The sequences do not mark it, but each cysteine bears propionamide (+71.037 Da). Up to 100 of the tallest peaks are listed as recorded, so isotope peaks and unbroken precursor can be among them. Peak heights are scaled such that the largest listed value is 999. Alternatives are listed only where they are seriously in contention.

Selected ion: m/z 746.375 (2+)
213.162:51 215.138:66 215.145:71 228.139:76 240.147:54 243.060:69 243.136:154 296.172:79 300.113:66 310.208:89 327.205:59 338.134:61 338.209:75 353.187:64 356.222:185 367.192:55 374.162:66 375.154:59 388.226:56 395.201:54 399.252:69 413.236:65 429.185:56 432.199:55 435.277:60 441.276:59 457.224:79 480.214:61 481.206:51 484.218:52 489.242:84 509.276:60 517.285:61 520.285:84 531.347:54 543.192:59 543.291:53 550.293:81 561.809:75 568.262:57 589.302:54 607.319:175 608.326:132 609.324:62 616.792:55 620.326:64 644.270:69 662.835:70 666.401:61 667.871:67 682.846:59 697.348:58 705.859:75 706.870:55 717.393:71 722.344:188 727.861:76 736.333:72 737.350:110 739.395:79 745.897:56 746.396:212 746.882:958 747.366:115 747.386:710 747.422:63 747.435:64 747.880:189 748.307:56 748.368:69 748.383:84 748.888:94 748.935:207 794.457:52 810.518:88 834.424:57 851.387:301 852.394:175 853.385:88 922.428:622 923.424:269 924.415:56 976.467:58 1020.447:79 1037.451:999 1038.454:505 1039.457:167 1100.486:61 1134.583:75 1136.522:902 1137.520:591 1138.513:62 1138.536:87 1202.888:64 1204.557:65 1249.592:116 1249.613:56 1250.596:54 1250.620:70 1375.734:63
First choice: ELIVDAEDTW(diox)IR (good)
Mods: dioxidation on W10
Calculated mass: 1490.7253 Da
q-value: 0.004
From protein: Tenascin-R (TNR, Q92752)
Protein's organism: Homo sapiens
Precursor neutral mass: 1490.735 Da
Order not fixed by the main ion series: E1-L2, T9-W10, I11-R12
Peak identities:
IV internal: 213.16
a2+: 215.14
b2+: 243.14
b3-H2O+: 338.21
b3+: 356.22
y3-NH3+: 489.24
y4-H2O+: 589.30
y4+: 607.32
y4+ isotope: 608.33
y4+ 2nd isotope: 609.32
y10-NH3++: 616.79
y5+: 722.34
parent-H2O++: 737.35
y6+: 851.39
y6+ isotope: 852.39
y7+: 922.43
y7+ isotope: 923.42
y8-NH3+: 1020.45
y8+: 1037.45
y8+ isotope: 1038.45
y8+ 2nd isotope: 1039.46
y9+: 1136.52
y9+ isotope: 1137.52
b10+: 1204.56
y10+: 1249.61
y10+ isotope: 1250.62

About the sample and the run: The sample is from Homo sapiens. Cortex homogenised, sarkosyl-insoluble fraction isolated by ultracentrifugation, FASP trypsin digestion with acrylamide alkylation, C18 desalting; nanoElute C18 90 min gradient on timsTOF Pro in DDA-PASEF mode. Conditions of this sample: material: cerebral cortex; clinical group: chronic traumatic encephalopathy; extract: sarkosyl-insoluble fraction. The protein sample was treated with trypsin for digestion. Spectra from timsTOF Pro.